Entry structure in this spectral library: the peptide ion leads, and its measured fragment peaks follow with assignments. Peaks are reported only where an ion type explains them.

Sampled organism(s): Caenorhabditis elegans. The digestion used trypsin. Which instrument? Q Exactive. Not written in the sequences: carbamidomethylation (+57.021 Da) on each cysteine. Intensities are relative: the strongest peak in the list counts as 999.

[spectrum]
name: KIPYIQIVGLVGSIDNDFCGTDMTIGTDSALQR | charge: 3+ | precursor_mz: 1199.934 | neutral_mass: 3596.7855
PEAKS
261.122: 51 = int(PY);
303.177: 96 = y2;
374.204: 46 = int(IPY);
416.263: 57 = y3;
487.300: 32 = y4;
502.264: 128 = int(PYIQ);
574.331: 264 = y5;
615.353: 125 = int(PYIQI);
689.355: 139 = y6;
714.419: 105 = int(PYIQIV);
790.401: 109 = y7;
829.418: 44 = y8-H2O;
847.426: 999 = y8;
856.521: 120 = b7;
955.595: 112 = b8;
960.512: 338 = y9;
1012.615: 39 = b9;
1061.557: 307 = y10;
1125.698: 213 = b10;
1192.604: 179 = y11;
1224.758: 211 = b11;
1307.620: 225 = y12;
1408.652: 39 = y13;
1465.686: 219 = y14;
1608.715: 51 = y15-NH3;
1625.731: 103 = y15
Conf.: 0.99

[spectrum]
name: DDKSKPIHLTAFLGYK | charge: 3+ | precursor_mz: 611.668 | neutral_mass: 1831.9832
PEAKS
129.102: 999 = y1-H2O;
136.076: 411 = imm Y;
147.113: 256 = y1;
310.176: 80 = y2;
367.196: 218 = y3;
452.236: 78 = b8-H2O++;
461.242: 227 = b8++;
480.282: 132 = y4;
517.783: 212 = b9++;
525.292: 271 = y9++;
534.983: 201 = y14+++;
605.999: 358 = precursor-NH3+++;
630.356: 171 = y11++;
630.861: 212 = y11++ M+1;
698.390: 248 = y6;
737.924: 278 = y13++;
762.411: 130 = b14++;
799.433: 749 = y7;
835.430: 301 = b15-NH3++;
912.514: 537 = y8;
1049.572: 64 = y9;
1050.579: 74 = y9 M+1
Conf.: 0.99